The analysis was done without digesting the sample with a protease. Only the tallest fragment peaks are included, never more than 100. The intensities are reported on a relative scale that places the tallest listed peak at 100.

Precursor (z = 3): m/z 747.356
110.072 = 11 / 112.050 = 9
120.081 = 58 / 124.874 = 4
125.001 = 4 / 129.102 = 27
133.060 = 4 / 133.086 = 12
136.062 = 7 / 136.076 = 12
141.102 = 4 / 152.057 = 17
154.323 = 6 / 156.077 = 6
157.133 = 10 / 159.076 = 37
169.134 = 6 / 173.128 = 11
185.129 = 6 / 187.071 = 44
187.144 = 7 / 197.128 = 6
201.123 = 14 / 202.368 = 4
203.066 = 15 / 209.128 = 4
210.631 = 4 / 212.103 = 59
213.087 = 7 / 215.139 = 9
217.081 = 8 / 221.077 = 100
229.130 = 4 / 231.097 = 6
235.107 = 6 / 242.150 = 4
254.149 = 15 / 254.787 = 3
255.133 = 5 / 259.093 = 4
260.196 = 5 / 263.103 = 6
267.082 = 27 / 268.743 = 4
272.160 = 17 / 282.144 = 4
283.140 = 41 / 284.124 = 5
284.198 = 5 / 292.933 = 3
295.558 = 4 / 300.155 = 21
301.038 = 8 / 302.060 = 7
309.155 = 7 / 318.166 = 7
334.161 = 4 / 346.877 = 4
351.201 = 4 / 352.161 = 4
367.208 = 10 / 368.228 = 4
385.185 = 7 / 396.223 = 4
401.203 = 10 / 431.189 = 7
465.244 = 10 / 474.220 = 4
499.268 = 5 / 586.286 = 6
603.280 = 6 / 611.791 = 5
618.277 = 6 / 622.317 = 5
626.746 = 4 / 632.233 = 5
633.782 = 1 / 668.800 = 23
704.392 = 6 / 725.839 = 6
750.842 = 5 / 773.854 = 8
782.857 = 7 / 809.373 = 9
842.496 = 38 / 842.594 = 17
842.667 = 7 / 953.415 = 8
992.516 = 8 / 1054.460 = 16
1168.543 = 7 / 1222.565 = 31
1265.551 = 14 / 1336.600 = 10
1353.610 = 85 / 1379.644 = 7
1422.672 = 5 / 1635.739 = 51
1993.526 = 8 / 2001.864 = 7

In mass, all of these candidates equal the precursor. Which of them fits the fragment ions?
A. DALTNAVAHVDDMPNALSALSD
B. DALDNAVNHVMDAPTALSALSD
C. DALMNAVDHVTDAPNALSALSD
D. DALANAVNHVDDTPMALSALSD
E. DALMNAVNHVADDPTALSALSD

Best fit: A
Counting the matched b and y ions gives 13 for A, 6 for B, 9 for C, 9 for D and 7 for E.

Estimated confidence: firm
Identified fragments: y2 at 221.077 | b13 at 1353.610 | PN internal at 212.103 | b16 at 1635.739 | b2 at 187.071 | PNA internal at 283.140 | a2 at 159.076 | b12 at 1222.565 | b13-NH3^2+ at 668.800 | b3 at 300.155 | a3 at 272.160 | y2-H2O at 203.066 | LS internal at 201.123 | LS-CO internal at 173.128 | Imm-H at 110.072 | AL-CO internal at 157.133 | b4 at 401.203 | LT internal at 215.139 | b16-H2O^2+ at 809.373 | b15-H2O^2+ at 773.854 | b10 at 992.516 | LT-CO internal at 187.144 | b15^2+ at 782.857 | LT-H2O internal at 197.128 | AL internal at 185.129 | b6 at 586.286 | b14^2+ at 725.839 | b12-NH3^2+ at 603.280 | b12^2+ at 611.791 | PNAL internal at 396.223 | y3 at 334.161 | HVD internal at 352.161 | b3-H2O at 282.144 | AVA internal at 242.150 | y5-H2O at 474.220